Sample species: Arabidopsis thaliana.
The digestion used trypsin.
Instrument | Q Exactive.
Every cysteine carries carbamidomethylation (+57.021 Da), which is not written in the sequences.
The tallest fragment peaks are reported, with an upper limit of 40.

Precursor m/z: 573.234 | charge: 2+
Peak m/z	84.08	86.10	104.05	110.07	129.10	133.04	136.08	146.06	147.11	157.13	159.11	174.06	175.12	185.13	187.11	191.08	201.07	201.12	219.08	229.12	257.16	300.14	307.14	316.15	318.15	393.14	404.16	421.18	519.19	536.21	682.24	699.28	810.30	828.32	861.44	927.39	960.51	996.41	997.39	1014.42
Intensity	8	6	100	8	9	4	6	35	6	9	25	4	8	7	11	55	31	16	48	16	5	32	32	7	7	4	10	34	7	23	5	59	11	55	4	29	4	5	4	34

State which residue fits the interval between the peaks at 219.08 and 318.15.
The gap comes to 99.07. The residue that fits is valine (V), residue mass 99.07.

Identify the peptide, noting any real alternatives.
MSVEYDNCK [confident, 99%]

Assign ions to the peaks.
ion	m/z
y1 +K	147.11
y2 +C	307.14
y3 +N	421.18
y4 +D	536.21
y5 +Y	699.28
y6 +E	828.32
y7 +V	927.39
y8 +S	1014.42
b2 +MS	219.08
b3 +V	318.15
y1-H2O	129.10
y3-NH3	404.16
y4-NH3	519.19
y5-NH3	682.24
y6-H2O	810.30
y8-H2O	996.41
y8-NH3	997.39
b2-H2O	201.07
b3-H2O	300.14
a2	191.08
int. SV-CO	159.11
int. SV	187.11
int. VE-CO	201.12
int. VE	229.12
int. SVE	316.15
int. YDN	393.14
imm(K-NH3)	84.08
imm(M)	104.05
imm(C(cam))	133.04
imm(Y)	136.08

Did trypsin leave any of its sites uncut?
Missed sites: 0.

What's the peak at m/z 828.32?
The ion y6 gives the peak at m/z 828.32; it corresponds to the last 6 residues (EYDNCK), charge 1+.

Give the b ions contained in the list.
b2 and b3.

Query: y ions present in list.
y1, y2, y3, y4, y5, y6, y7 and y8.